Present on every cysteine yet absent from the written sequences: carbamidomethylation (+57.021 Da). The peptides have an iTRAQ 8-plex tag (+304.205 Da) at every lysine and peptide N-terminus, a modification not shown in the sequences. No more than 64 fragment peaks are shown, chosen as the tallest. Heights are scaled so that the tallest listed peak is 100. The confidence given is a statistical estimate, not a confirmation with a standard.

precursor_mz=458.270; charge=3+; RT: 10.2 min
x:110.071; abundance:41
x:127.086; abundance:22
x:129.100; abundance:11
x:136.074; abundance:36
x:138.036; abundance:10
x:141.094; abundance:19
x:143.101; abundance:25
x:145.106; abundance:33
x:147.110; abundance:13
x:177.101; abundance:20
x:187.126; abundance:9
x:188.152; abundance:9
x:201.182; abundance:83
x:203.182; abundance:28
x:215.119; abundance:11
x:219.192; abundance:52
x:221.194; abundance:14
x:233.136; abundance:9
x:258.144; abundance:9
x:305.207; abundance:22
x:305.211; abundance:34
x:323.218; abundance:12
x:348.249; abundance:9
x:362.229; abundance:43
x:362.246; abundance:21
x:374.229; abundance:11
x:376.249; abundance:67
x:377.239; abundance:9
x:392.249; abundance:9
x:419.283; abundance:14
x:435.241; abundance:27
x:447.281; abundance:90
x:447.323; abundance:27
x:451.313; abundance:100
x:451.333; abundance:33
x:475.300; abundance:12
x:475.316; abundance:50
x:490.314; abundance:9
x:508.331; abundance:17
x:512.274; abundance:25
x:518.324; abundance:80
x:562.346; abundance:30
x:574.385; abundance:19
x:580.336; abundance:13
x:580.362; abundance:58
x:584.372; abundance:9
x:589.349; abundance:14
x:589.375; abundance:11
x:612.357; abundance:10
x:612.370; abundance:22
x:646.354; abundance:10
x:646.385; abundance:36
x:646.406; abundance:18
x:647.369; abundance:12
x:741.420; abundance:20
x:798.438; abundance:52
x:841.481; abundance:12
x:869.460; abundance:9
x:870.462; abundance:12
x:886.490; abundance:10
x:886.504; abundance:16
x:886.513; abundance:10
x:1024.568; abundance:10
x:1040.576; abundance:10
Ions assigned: 451.313 = y1, 580.362 = y2, 376.249 = b1, 447.281 = b2, 518.324 = b3, 646.385 = b5, 562.346 = y2-H2O, 348.249 = a1, 305.211 = intact tag
Candidate peptides:
1. AAAAGFEK, confident, 99%
PTMs: only the fixed ones | Theoretical neutral mass: 1371.7972 Da | Bond coverage: 6 of 7 | Observed mass: 1371.788 Da | Order taken from the database: A4-G5

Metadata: The specimen is from Arachis hypogaea. Enzymatic digestion was performed using trypsin. Acquisition instrument: TripleTOF 5600.